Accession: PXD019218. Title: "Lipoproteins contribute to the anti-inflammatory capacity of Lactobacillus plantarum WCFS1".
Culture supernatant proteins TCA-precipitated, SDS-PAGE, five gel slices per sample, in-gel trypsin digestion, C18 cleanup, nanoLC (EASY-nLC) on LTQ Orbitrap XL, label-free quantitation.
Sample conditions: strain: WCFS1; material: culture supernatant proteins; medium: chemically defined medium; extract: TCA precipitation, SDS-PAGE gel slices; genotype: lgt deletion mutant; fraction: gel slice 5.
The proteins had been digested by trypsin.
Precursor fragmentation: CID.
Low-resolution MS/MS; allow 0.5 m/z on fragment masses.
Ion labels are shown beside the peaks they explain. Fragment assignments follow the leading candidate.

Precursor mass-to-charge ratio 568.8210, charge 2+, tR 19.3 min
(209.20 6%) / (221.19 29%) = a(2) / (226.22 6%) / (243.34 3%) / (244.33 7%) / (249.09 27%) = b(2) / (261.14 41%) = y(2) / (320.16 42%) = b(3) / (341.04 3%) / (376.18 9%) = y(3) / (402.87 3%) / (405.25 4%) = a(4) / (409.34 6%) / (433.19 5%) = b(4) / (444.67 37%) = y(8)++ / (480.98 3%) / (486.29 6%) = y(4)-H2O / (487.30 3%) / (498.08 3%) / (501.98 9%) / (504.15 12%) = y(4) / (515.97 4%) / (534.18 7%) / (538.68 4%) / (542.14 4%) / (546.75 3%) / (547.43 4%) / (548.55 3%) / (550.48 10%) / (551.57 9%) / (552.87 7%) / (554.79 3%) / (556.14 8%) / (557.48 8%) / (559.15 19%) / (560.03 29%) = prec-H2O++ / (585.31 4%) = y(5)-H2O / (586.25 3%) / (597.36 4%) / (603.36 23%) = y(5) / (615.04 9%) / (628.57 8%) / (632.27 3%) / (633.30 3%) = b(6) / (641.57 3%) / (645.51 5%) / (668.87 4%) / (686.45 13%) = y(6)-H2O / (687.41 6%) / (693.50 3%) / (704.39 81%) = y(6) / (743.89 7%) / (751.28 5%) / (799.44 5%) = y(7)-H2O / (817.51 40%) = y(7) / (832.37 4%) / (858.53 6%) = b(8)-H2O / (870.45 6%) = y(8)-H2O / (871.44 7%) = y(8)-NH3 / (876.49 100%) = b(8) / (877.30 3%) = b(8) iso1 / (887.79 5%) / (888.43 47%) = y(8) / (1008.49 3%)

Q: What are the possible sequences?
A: TFAITVKDNK
Probability: 99%

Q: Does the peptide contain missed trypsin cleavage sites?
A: Count: 1. Location: after K7.

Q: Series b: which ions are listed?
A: b2, b3, b4, b6 and b8.